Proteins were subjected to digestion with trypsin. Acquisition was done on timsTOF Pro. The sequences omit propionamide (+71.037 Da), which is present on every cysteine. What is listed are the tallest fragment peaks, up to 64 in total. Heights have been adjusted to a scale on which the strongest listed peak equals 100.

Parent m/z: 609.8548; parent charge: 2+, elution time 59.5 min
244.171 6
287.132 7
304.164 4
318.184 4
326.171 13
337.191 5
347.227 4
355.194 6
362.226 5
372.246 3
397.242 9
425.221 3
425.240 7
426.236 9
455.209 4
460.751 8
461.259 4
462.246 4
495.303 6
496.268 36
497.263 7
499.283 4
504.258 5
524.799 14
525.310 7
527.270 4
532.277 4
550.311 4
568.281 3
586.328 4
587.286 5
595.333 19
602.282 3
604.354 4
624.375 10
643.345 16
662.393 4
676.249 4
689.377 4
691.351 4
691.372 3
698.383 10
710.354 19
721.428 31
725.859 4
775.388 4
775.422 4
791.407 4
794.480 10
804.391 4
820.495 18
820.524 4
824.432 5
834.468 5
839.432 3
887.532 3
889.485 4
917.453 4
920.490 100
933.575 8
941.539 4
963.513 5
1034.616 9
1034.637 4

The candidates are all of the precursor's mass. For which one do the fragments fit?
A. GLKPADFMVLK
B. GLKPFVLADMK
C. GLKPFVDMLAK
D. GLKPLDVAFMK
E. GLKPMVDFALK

Candidate D.

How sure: 0.99
Assignments: {"internal-VAF": 318.184, "internal-PLD": 326.171, "b7^2+": 362.226, "y3": 425.221, "internal-PLDV": 425.240, "y8^2+": 460.751, "y4": 496.268, "y9^2+": 524.799, "y5": 595.333, "b6": 624.375, "internal-PLDVAF": 643.345, "y6": 710.354, "b8": 794.480, "y8": 920.490, "b9": 941.539}